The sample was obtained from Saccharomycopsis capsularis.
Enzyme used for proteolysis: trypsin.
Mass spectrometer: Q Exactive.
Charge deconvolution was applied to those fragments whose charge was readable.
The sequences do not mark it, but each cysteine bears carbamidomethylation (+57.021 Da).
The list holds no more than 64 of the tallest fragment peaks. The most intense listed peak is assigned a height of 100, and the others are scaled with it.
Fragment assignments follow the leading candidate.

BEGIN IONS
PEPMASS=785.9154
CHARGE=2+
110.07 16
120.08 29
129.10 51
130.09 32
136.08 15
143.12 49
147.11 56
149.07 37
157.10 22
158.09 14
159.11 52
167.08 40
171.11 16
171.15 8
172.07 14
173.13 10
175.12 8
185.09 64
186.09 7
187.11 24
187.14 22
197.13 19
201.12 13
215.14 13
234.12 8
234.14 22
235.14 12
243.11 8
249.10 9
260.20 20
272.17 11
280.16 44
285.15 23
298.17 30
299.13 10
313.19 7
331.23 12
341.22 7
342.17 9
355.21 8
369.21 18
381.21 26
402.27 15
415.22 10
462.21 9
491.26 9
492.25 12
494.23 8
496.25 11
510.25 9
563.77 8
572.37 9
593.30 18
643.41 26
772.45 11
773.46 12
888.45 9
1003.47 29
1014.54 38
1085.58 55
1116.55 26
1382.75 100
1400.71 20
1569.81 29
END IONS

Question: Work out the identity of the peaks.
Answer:
110.07 → imm H
120.08 → imm F
129.10 → y_1-H2O
130.09 → y_1-NH3
143.12 → a_2
147.11 → y_1
171.11 → b_2
234.14 → y_2
285.15 → b_3
342.17 → b_4
381.21 → y_3
492.25 → y_4-H2O
494.23 → internal-LDHQ
510.25 → y_4
888.45 → y_7
1003.47 → y_8
1116.55 → y_9
1400.71 → y_12

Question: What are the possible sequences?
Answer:
1. AVNGLLDHQIEFSK | secure